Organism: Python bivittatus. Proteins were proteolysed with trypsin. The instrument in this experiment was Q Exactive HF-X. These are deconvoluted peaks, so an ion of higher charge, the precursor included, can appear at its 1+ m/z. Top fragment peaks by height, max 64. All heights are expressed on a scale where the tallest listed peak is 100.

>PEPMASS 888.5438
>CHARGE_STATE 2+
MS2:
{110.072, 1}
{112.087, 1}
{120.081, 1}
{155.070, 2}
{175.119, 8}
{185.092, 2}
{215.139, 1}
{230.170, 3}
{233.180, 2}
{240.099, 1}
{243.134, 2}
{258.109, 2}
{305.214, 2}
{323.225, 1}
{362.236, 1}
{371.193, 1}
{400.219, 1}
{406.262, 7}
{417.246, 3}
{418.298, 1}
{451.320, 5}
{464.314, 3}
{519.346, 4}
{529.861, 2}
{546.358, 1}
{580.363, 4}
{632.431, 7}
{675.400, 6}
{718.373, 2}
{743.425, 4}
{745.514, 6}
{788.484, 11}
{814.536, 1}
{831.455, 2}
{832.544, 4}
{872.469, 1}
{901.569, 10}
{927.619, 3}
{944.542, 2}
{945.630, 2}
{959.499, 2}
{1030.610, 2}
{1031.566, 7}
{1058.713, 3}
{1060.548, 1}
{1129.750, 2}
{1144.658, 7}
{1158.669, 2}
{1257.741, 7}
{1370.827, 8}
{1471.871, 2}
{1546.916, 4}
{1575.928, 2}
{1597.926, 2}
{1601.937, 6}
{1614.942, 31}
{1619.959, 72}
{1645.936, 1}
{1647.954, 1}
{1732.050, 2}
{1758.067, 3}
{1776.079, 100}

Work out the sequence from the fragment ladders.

The precursor's neutral mass is 1775.073 Da, given m/z 888.5438 and charge 2+.

Beginning at water plus a proton (19.018), read the y ions from the C-terminus:
y1 175.119: +156.101 = R
y3 417.246: +242.127 = possibly E + L/I
y? 718.373: +301.127 = unidentified residues
y? 831.455: +113.082 = L/I
y? 944.542: +113.087 = L/I
y? 1031.566: +87.024 = S
y? 1144.658: +113.092 = L/I
y? 1257.741: +113.083 = L/I
y? 1370.827: +113.086 = L/I
Step from the final y ion to the whole peptide (MH+): 405.25 = T with the terminal +304.21

b-ion series, N-terminus onward, starting at 1.007 (a proton):
b1 406.262: +405.255 = T with the terminal +304.21
b2 519.346: +113.084 = L/I
b3 632.431: +113.085 = L/I
b4 745.514: +113.083 = L/I
b5 832.544: +87.030 = S
b6 945.630: +113.086 = L/I
b7 1058.713: +113.083 = L/I
b8 1129.750: +71.037 = A

From b 1129.750, y 417.246 and the neutral mass: 230.09 = possibly E + T, or M + V

So far the sequence reads [TMTpro]-TLLLSLLA{230.09}{242.127}R, with masses in place of the unread parts. Read L as L or I.

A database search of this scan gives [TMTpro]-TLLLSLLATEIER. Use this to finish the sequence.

- TE: calculated 230.090, observed 230.09
- IE: calculated 242.127, observed 242.127
Whole peptide: calculated 1775.073 Da, measured 1775.073.

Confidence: confident
Matched peaks:
R-NH3 immonium: 112.087
y1: 175.119
tag ion: 305.214
y3-NH3: 400.219
b1: 406.262
y3: 417.246
b2: 519.346
b3: 632.431
y6: 718.373
b4: 745.514
b5-H2O: 814.536
y7: 831.455
b5: 832.544
b6-H2O: 927.619
y8: 944.542
b6: 945.630
y9: 1031.566
b7: 1058.713
b8: 1129.750
y10: 1144.658
y11: 1257.741
y12: 1370.827
precursor: 1776.079